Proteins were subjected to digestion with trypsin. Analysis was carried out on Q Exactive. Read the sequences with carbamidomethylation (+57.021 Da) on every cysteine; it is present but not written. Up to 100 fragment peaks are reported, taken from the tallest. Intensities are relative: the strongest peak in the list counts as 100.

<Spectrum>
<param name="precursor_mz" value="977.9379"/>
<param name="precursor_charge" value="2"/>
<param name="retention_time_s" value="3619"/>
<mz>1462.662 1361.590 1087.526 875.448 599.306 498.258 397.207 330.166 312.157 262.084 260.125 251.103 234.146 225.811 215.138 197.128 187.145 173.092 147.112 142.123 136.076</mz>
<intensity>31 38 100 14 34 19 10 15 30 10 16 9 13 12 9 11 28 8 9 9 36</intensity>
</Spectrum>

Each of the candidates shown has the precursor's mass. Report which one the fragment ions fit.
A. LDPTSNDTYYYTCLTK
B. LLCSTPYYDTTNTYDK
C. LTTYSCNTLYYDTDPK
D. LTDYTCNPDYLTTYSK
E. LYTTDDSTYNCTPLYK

D, that is, LTDYTCNPDYLTTYSK.

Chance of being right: 99%
Ion assignments:
m/z 136.076: immonium Y
m/z 147.112: y1
m/z 187.145: a2
m/z 197.128: b2-H2O
m/z 215.138: b2
m/z 234.146: y2
m/z 251.103: internal-YS
m/z 262.084: internal-TC
m/z 312.157: b3-H2O
m/z 330.166: b3
m/z 397.207: y3
m/z 498.258: y4
m/z 599.306: y5
m/z 875.448: y7
m/z 1087.526: y9
m/z 1361.590: y11
m/z 1462.662: y12